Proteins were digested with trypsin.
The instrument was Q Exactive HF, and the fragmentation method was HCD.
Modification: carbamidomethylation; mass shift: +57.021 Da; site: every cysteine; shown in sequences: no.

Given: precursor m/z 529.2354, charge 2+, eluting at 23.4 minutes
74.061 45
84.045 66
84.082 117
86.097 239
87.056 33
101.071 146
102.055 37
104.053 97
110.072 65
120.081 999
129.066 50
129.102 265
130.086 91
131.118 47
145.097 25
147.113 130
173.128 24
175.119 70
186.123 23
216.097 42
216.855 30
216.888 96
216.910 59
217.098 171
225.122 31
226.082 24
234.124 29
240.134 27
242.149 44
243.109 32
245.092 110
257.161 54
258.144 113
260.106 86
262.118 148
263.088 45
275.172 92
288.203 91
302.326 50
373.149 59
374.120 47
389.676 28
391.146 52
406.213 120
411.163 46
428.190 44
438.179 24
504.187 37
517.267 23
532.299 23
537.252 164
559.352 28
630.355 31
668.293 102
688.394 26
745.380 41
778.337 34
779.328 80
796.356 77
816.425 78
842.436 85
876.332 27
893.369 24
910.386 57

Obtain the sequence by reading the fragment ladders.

Precursor m/z = 529.2354, charge = 2+, neutral mass = 1056.456 Da.

y series from the C-terminal end, starting value H2O + H+ (19.018):
y1 147.113: +128.095 = K
y2 275.172: +128.059 = Q
y3 406.213: +131.041 = M
y4 537.252: +131.039 = M
y5 668.293: +131.041 = M
y6 796.356: +128.063 = Q
y7 910.386: +114.030 = N
Step from the last y ion to MH+: 147.08 = F

The peptide in the match is FNQMMMQK, at 1056.455 Da by calculation.

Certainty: secure, 99%
Fragment assignments: 84.045 immonium Q-NH3, 84.082 immonium K-NH3, 87.056 immonium N, 101.071 immonium Q, 104.053 immonium M, 120.081 immonium F, 129.102 y_1-H2O, 130.086 y_1-NH3, 147.113 y_1, 234.124 a_2, 243.109 internal-NQ, 245.092 b_2-NH3, 257.161 y_2-H2O, 258.144 y_2-NH3, 260.106 internal-QM, 262.118 b_2, 263.088 internal-MM, 275.172 y_2, 373.149 b_3-NH3, 391.146 internal-QMM, 406.213 y_3, 504.187 b_4-NH3, 537.252 y_4, 668.293 y_5, 779.328 y_6-NH3, 796.356 y_6, 893.369 y_7-NH3, 910.386 y_7